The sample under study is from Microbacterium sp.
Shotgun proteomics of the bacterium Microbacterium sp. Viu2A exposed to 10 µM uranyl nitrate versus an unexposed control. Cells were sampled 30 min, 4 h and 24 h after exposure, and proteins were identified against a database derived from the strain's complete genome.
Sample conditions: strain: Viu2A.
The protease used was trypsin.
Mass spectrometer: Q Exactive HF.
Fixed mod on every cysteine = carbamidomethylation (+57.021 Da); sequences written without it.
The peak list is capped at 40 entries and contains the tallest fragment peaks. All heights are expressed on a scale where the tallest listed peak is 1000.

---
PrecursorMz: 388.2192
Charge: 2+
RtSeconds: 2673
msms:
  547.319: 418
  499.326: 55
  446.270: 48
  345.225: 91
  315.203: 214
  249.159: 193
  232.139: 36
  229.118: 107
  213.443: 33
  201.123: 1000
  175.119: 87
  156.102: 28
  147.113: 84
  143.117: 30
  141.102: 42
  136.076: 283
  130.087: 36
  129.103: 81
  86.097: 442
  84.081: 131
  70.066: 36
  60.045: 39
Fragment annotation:
y1 175.119
y2 232.139
y3 345.225
y4 446.270
y5 547.319
b2 229.118
a2 201.123
immonium L/I 86.097
Proposed sequence: DITTLGR 99%
Modified residues: none; Formula: C32H58N10O12; Theoretical neutral mass: 774.4236 Da; Precursor mass error: +0.4 ppm; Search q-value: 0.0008